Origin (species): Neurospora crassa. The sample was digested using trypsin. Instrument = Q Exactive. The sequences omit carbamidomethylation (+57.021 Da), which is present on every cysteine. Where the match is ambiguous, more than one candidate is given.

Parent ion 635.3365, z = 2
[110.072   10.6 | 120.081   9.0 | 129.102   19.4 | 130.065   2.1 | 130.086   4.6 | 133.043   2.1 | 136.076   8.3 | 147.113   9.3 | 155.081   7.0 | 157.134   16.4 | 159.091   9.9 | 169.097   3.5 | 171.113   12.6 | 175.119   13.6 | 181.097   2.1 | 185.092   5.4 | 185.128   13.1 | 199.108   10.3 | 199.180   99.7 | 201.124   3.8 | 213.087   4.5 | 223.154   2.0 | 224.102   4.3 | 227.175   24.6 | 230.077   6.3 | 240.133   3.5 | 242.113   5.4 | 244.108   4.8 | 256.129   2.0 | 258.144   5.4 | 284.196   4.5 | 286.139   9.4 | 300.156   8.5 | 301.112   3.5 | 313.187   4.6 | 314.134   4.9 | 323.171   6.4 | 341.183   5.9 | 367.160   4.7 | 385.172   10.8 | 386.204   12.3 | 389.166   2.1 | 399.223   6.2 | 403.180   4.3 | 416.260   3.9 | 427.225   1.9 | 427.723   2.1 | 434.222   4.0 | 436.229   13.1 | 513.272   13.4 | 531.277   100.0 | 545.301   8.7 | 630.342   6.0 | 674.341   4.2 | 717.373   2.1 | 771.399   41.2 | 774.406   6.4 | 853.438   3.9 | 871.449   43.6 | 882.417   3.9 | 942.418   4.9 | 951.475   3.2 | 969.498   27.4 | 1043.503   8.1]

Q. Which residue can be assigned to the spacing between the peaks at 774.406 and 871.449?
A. The distance between the peaks is 97.043, which fits the residue mass of proline (P), 97.053.

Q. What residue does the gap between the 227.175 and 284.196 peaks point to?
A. Peak-to-peak difference 57.021; matches glycine (G), residue mass 57.021.

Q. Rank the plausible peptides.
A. LIGDPGSVPGTEK [very strong, 99%]

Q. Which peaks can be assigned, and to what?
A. 129.102 y1-H2O, 130.086 y1-NH3, 147.113 y1, 155.081 internal-PG, 171.113 internal-IG, 185.092 internal-DP-CO, 199.180 a2, 213.087 internal-DP, 224.102 internal-PGS-H2O, 227.175 b2, 242.113 internal-PGS, 256.129 internal-PGT, 258.144 y2-H2O, 284.196 b3, 286.139 internal-IGD, 341.183 internal-PGSV, 385.172 internal-PGTE, 399.223 b4, 427.225 y9-H2O^2, 427.723 y9-NH3^2, 434.222 y4, 436.229 y9^2, 513.272 y5-H2O, 531.277 y5, 630.342 y6, 717.373 y7, 774.406 y8, 853.438 y9-H2O, 871.449 y9, 1043.503 y11

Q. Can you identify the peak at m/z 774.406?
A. That's y8 at m/z 774.406, in other words the last 8 residues (GSVPGTEK), charge 1+.

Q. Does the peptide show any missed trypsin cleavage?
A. Zero.